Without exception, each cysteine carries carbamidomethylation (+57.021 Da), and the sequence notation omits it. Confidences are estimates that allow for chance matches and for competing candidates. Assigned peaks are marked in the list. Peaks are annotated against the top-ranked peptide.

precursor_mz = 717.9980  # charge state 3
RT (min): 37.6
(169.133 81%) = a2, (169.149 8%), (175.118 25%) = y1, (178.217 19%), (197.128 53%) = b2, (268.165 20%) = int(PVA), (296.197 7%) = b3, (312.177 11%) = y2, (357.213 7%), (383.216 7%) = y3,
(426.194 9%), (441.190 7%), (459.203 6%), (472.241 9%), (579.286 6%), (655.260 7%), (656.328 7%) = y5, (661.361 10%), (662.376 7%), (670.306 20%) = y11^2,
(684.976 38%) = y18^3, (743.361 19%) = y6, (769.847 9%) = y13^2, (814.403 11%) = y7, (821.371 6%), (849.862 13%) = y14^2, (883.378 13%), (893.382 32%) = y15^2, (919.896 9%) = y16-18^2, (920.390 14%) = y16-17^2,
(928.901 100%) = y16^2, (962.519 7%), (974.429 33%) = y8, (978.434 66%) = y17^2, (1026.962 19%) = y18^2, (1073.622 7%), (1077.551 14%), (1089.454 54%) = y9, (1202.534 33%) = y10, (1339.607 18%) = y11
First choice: VPVASCAQHLDCASCLAHR
Probability correct: 99%
Chemical formula: C87H142N30O28S3; Explained intensity: 83%; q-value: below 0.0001; Species: Homo sapiens; Neutral mass: 2150.972 Da

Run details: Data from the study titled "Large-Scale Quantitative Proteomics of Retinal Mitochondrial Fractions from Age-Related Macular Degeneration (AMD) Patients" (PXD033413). Organism of origin: Homo sapiens. Recorded for this sample: material: retinal pigment epithelium, organelle-enriched fraction; clinical group: early AMD (Minnesota Grading System stage 2). Proteins were proteolysed with trypsin. Tandem mass spectra were obtained on Orbitrap Fusion Lumos.